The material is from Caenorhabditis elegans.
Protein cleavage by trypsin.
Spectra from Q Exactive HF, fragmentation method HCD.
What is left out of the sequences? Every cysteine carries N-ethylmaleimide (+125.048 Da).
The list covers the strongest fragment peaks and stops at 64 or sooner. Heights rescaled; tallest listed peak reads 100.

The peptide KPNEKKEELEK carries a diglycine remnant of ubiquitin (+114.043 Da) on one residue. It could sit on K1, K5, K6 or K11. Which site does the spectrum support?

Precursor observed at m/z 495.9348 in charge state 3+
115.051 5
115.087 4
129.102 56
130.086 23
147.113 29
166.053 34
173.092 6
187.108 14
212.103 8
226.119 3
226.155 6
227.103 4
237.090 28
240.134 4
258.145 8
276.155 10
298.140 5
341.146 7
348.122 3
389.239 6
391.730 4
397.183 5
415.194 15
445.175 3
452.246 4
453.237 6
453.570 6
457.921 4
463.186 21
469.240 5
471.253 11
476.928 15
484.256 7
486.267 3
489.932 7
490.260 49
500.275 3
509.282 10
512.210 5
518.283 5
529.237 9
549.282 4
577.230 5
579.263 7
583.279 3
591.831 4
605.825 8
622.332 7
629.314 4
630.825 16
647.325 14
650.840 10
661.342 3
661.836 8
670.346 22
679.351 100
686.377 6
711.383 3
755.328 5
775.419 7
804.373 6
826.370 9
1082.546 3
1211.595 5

The site is K5: KPNEK[+114.0429]KEELEK. Localization to K5 is in line with b5 at 711.383 and y6 at 775.419; localization to K6 is not. Checked against y7^2+ at 509.282, y9^2+ at 630.825 and y10^2+ at 679.351: K5 fits, no fit for K1. Checked against y1 at 147.113, y2 at 276.155 and y5 at 647.325: K5 fits, no fit for K11.

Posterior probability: 0.98
Fragment ions:
129.102 → y1-H2O
130.086 → y1-NH3
147.113 → y1
212.103 → PN internal
226.119 → b4-H2O^2+
226.155 → b2
258.145 → y2-H2O
276.155 → y2
341.146 → PNE internal
389.239 → y3
453.237 → y10^3+
453.570 → y10^3+ 13C
469.240 → b4
489.932 → precursor-H2O^3+
490.260 → precursor-NH3^3+
500.275 → y4-H2O
509.282 → y7^2+
518.283 → y4
549.282 → b8^2+
605.825 → b9^2+
629.314 → y5-H2O
630.825 → y9^2+
647.325 → y5
661.342 → b10-H2O^2+
661.836 → b10-NH3^2+
670.346 → b10^2+
679.351 → y10^2+
711.383 → b5
775.419 → y6